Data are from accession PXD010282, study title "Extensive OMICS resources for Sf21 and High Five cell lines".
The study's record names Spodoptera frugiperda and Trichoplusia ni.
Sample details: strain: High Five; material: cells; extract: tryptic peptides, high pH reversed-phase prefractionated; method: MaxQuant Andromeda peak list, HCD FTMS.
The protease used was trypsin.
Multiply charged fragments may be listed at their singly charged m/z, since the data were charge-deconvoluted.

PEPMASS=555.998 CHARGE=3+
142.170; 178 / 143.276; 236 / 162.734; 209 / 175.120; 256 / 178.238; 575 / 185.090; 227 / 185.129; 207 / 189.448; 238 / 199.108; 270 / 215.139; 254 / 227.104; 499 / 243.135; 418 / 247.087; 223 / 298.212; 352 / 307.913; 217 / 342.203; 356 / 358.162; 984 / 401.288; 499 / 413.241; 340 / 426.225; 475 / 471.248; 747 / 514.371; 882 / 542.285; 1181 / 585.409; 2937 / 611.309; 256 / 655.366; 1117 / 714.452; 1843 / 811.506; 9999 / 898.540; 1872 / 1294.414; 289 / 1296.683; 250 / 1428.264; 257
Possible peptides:
1. IEDLLALSPEAILLR: 98%
Explained intensity: 83%
Peak identities: 811.506 y7; 585.409 y5; 898.540 y8; 714.452 y6; 655.366 b6; 358.162 b3; 514.371 y4; 471.248 b4; 401.288 y3; 227.104 internal-PE; 243.135 b2; 342.203 internal-DLL; 298.212 internal-LLA; 413.241 internal-DLLA; 199.108 internal-PE-CO; 175.120 y1; 215.139 a2; 185.129 internal-LA